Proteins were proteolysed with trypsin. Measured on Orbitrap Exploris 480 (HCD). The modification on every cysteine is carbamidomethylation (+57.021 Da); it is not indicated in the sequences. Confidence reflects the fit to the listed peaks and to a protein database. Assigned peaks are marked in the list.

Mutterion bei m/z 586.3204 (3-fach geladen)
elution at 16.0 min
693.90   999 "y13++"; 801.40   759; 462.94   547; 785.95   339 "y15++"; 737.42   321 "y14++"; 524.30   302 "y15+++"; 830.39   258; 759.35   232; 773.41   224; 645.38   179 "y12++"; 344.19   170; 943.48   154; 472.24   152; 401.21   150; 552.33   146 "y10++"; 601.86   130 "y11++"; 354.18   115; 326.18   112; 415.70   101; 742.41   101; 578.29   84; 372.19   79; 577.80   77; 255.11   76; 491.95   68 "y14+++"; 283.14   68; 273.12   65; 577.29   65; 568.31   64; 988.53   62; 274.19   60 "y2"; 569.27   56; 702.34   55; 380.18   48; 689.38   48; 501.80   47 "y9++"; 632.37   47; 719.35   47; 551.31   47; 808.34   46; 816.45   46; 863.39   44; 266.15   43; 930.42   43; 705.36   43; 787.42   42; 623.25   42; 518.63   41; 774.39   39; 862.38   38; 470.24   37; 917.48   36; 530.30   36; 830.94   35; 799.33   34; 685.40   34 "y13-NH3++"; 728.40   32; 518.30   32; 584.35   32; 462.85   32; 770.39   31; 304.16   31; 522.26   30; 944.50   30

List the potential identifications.
DAPSPSVTAVPRPHAVR, 0.99